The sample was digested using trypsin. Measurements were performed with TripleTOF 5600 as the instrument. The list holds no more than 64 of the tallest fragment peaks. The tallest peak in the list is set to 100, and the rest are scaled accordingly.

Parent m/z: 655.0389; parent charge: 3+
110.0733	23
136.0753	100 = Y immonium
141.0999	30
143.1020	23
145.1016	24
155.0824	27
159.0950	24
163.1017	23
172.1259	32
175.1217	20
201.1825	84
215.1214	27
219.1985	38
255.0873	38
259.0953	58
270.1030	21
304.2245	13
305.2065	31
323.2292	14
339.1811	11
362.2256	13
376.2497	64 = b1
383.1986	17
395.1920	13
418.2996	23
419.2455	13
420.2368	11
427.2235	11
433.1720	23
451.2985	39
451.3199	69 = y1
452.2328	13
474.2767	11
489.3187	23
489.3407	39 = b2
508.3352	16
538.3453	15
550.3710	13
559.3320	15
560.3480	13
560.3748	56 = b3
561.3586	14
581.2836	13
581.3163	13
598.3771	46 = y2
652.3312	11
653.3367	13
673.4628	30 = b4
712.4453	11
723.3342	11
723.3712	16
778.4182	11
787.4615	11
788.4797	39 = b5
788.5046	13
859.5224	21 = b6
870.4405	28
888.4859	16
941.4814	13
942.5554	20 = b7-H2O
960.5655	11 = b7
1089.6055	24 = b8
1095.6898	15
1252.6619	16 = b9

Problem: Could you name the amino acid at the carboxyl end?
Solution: K, lysine.

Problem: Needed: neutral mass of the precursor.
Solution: 1962.095 Da, calculated as (m/z − 1.00728) × 3.

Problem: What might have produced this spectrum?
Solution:
#1 (itraq8)-AIAIDATEYIFK(itraq8) - 0.99

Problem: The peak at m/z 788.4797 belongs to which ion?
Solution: Peak at m/z 788.4797, assigned b5: the first 5 residues (AIAID), charge 1+.

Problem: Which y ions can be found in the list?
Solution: y1 and y2.

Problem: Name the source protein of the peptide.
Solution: Coatomer subunit alpha (Ahy_A08g040049, A0A445BY27), residues 592 to 603 (shared; other genes: 4).